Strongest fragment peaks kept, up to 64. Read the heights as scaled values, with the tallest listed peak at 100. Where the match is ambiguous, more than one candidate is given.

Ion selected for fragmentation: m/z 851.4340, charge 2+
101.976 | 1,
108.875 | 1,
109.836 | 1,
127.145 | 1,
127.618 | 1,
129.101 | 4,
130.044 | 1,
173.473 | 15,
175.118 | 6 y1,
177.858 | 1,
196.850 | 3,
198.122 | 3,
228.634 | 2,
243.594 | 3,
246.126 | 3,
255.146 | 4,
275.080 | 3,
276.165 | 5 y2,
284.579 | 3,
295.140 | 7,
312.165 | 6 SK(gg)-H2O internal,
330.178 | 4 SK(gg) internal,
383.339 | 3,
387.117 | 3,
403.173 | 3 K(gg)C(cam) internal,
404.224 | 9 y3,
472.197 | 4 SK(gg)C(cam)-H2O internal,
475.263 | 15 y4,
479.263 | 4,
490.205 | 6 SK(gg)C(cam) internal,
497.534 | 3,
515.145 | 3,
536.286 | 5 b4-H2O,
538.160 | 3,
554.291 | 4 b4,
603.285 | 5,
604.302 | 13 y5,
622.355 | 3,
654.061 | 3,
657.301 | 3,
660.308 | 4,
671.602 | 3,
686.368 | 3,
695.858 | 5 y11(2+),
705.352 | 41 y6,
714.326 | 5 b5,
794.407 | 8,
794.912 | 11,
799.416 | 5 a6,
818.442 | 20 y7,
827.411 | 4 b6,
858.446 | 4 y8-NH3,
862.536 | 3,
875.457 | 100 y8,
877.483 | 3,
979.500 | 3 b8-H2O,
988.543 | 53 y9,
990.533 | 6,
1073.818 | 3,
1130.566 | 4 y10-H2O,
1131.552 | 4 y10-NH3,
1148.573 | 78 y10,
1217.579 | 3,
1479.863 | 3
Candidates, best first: {"(pyro)-QISK(gg)C(cam)LGLTEAQTR": 0.99}
Modified residues: cyclisation to pyroglutamate on the N-terminus, a diglycine remnant of ubiquitin on K4 and carbamidomethylation on C5 | Molecular formula: C70H120N22O25S | Monoisotopic mass: 1700.8516 Da | Mass error: +1.1 ppm | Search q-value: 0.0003 | Species: Mus musculus | Measured neutral mass: 1700.853 Da | Residues the ladder does not order: Q1-S3

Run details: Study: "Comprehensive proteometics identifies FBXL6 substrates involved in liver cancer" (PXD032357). The specimen is from Mus musculus. Protease: trypsin. Fragmentation by HCD; spectra measured on Orbitrap Fusion.